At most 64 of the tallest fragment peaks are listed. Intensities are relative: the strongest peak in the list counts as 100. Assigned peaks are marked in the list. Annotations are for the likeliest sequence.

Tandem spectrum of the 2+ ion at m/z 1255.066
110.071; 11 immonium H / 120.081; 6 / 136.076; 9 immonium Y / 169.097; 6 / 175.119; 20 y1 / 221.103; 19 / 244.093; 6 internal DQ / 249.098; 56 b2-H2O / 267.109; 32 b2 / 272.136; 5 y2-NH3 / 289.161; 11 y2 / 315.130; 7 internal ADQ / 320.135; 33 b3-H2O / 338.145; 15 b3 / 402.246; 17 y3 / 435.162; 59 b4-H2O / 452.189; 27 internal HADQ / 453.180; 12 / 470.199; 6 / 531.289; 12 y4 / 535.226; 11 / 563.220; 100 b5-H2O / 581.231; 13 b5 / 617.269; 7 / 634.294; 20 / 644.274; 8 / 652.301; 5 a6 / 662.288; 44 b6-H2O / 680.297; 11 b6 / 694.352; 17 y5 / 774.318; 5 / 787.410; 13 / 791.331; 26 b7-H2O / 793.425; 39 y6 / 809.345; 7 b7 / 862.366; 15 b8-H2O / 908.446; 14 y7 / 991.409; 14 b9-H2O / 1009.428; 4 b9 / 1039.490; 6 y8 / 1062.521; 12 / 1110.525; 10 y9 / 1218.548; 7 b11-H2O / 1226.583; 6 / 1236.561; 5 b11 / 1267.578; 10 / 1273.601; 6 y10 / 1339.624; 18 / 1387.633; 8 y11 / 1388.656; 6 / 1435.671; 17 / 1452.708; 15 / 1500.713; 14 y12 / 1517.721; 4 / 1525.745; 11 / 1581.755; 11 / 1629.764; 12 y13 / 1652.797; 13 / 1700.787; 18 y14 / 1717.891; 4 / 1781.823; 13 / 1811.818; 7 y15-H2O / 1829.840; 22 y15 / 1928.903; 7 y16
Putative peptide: EHADQVEAELNYAMDVYELNR (confidence 0.99)
Modified residues: none
Molecular formula: C107H161N29O39S
Intensity explained: 75%
Bonds covered: 18 of 20
Order not fixed by the main ion series: E1-H2, D4-Q5

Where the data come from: Organisms in this study: Spodoptera frugiperda and Trichoplusia ni. Conditions of this sample: strain: Sf21; material: cells; extract: tryptic peptides, high pH reversed-phase prefractionated; method: MaxQuant Andromeda peak list, HCD FTMS. Protein cleavage by trypsin. Fragment m/z values are singly charged equivalents where a charge could be assigned, and as recorded otherwise.